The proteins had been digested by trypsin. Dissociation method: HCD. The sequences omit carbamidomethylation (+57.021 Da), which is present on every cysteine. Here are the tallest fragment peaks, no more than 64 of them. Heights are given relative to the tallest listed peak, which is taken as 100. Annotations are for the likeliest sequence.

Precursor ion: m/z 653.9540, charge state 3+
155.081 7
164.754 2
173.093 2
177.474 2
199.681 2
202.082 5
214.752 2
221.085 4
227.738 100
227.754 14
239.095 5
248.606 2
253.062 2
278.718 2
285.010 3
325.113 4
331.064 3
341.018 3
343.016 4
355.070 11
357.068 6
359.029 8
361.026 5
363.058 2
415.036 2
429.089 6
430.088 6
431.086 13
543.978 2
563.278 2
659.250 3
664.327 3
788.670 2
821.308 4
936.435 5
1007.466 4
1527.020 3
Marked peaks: 563.278 y6+; 664.327 y7+ +T; 936.435 y10+ +GNT; 1007.466 y11+ +A; 202.082 b2+ +NS; 173.093 y4-NH3++
Sequence: NSTSSTSNSSAGNTTNSAGSK, probability 90%
Theoretical neutral mass: 1958.8413 Da; Mass error: -0.6 ppm; Share of listed intensity explained: 8%; Bond coverage: 5 of 20; Precursor neutral mass: 1958.840 Da